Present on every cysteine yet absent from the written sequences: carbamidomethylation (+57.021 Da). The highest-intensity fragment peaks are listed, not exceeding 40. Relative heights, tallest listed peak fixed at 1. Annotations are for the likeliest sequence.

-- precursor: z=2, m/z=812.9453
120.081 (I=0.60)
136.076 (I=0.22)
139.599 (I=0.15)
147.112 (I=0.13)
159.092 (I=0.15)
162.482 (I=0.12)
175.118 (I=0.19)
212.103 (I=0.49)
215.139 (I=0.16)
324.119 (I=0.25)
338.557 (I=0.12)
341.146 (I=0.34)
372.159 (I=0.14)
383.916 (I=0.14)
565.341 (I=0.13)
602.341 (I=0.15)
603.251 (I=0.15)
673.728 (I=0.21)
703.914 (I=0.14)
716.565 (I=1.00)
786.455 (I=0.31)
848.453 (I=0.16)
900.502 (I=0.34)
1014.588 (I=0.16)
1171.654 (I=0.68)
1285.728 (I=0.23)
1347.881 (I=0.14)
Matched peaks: {"175.118": "y1", "602.341": "y4", "786.455": "y6", "900.502": "y7", "1171.654": "y10", "212.103": "b2", "341.146": "b3", "324.119": "b3-NH3", "159.092": "Imm-W"}
Best match: NPELSALNAILQWR
Reliability: high
Molecular formula: C73H117N21O21
Calculated monoisotopic mass: 1623.8733 Da
Matched intensity: 41%
Protein's organism: Trypanosoma brucei

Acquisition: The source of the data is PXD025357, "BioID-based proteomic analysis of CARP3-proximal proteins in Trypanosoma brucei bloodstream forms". The sample is from Trypanosoma brucei. The sample: material: cells; time: bloodstream form. The digesting enzyme was trypsin. Instrument of acquisition: Q Exactive. Fragment m/z values are singly charged equivalents where a charge could be assigned, and as recorded otherwise.